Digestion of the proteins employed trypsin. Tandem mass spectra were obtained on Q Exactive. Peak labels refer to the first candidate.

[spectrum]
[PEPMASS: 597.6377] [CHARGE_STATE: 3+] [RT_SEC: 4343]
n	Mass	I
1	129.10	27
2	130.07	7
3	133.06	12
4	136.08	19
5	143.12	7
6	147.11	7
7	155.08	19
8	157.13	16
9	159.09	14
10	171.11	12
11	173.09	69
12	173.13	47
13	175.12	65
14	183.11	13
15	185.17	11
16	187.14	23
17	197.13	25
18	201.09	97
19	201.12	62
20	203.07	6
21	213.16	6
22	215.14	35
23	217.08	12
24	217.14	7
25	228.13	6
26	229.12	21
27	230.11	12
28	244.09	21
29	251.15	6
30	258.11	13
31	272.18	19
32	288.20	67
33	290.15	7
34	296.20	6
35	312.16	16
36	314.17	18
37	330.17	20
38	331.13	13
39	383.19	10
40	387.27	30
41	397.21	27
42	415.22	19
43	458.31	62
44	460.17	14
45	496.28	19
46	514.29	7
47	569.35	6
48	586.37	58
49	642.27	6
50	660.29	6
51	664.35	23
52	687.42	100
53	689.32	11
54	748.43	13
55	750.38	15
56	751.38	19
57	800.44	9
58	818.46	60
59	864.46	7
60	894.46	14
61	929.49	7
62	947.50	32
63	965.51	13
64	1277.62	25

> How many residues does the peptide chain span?
Peptide length = 16 residues.

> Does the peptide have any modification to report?
No, none to report.

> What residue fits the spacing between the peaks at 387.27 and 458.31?
Gap 71.04: alanine (A), residue mass 71.04.

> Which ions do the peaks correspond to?
687.42 is y6; 201.09 is b2; 173.09 is a2; 288.20 is y2; 175.12 is y1; 458.31 is y4; 201.12 is internal TV; 818.46 is y7; 586.37 is y5; 173.13 is internal TV-CO; 215.14 is internal IT; 947.50 is y8; 387.27 is y3; 397.21 is b4-H2O; 1277.62 is y11; 197.13 is internal IT-H2O; 187.14 is internal IT-CO; 244.09 is internal DQ; 496.28 is b5-H2O; 415.22 is b4; 314.17 is b3; 460.17 is internal SDQE; 258.11 is internal QE; 331.13 is internal SDQ; 183.11 is internal TV-H2O; 230.11 is internal TQ; 171.11 is internal AV; 185.17 is internal VL-CO; 800.44 is y7-H2O; 514.29 is b5; 143.12 is internal AV-CO; 929.49 is y8-H2O; 203.07 is internal SD; 213.16 is internal VL

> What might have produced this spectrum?
  AEITVSDQEMTQAVLR, 99%

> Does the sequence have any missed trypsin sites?
There are none.

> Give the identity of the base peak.
The peak at m/z 687.42 is y6: the last 6 residues (TQAVLR), charge 1+.

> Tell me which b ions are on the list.
b2, b3, b4 and b5.